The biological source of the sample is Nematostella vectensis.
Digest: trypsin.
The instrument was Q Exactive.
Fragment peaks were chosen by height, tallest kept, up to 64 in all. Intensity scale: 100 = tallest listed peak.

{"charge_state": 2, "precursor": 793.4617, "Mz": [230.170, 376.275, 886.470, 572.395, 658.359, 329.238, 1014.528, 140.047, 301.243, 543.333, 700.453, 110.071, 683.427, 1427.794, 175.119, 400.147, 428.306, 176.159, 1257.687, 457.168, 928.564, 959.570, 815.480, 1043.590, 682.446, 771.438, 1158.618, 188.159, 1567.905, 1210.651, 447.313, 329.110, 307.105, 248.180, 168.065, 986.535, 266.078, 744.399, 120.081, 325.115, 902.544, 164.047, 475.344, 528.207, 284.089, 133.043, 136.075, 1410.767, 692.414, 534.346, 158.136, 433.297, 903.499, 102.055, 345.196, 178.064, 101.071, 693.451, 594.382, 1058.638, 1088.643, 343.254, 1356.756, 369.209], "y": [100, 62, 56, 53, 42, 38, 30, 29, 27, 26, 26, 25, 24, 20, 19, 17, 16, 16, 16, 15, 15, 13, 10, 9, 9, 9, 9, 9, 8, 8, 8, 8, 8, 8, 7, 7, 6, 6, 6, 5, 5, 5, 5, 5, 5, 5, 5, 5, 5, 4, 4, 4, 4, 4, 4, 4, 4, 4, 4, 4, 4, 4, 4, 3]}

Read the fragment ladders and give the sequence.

The precursor sits at m/z 793.4617 with charge 2+, so the neutral mass is 1584.909 Da.

Take water plus a proton (19.018) as the start and read the y series from the C-terminus:
y1 376.275: +357.257 = K(+229.16)
y2 475.344: +99.069 = V
y3 572.395: +97.051 = P
y4 700.453: +128.058 = Q
y5 815.480: +115.027 = maybe D
y6 928.564: +113.084 = L/I
y7 1043.590: +115.026 = D
y8 1158.618: +115.028 = D
y9 1257.687: +99.069 = V
What is left from the last y ion to MH+: 328.23 = V with the terminal +229.16

b series, N-terminal residue first, counted from a proton (1.007):
b1 329.238: +328.231 = V with the terminal +229.16
b2 428.306: +99.068 = V
b3 543.333: +115.027 = D
b4 658.359: +115.026 = D
b5 771.438: +113.079 = L/I
b6 886.470: +115.032 = maybe D
b7 1014.528: +128.058 = Q
b9 1210.651: +196.123 = a mass that would fit P + V
Step from the final b ion to the whole peptide (MH+ - H2O): 357.25 = K(+229.16)

Combined: (+229.16)-VVDDL<gap 115.032>QPVK(+229.16). These steps give only the mass of each gap. Read L as L or I.

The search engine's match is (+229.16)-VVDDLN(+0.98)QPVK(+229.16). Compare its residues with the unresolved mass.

- N(+0.98): calculated 115.027, observed 115.032
Calculated mass 1584.913 Da; observed 1584.909 Da.

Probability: 99%
Fragment matches: immonium Q at 101.071, tag ion at 230.170, a1 at 301.243, b1 at 329.238, y1 at 376.275, b2 at 428.306, y2 at 475.344, b3 at 543.333, y3 at 572.395, b4 at 658.359, y4-H2O at 682.446, y4-NH3 at 683.427, y4 at 700.453, b5 at 771.438, y5 at 815.480, b6 at 886.470, y6 at 928.564, a7 at 986.535, b7 at 1014.528, y7 at 1043.590, y8 at 1158.618, b9 at 1210.651, y9 at 1257.687